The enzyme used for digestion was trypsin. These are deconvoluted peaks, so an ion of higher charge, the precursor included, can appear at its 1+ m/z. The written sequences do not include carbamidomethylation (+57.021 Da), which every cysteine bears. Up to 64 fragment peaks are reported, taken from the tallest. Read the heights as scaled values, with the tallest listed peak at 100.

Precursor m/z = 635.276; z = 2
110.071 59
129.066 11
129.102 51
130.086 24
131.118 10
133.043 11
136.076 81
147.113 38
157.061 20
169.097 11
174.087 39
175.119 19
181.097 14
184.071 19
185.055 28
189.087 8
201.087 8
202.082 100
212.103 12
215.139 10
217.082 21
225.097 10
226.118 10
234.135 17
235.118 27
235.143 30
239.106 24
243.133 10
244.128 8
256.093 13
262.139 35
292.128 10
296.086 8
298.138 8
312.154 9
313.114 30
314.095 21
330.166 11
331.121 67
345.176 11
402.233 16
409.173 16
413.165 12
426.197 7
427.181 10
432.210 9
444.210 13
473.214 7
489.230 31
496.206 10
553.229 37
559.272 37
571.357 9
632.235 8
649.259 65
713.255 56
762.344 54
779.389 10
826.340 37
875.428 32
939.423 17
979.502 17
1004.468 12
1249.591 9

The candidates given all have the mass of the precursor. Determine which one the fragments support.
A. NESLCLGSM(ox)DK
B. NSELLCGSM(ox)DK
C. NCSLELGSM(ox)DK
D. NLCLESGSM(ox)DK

B (NSELLCGSM(ox)DK). Matches (b and y ions) = 9 for A, 11 for B, 5 for C and 5 for D.

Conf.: 99%
Fragment ions: b2 202.08, b3 331.12, y6-CH4SO 649.26, y6 713.26, y7-CH4SO 762.34, y1-H2O 129.10, a2 174.09, y1 147.11, y5 553.23, y7 826.34, y2 262.14, y8-CH4SO 875.43, y5-CH4SO 489.23, b3-H2O 313.11, b2-NH3 185.06, y1-NH3 130.09, int(SE) 217.08, b3-NH3 314.10, b2-H2O 184.07, y8 939.42, y3 409.17, b4 444.21, y9-CH4SO 1004.47, int(SEL) 330.17, y3-CH4SO 345.18, imm. C(cam) 133.04, int(EL) 243.13, int(EL-CO) 215.14, y4 496.21, b4-NH3 427.18, int(SEL-H2O) 312.15, y4-CH4SO 432.21, y2-H2O 244.13, int(SE-CO) 189.09, b4-H2O 426.20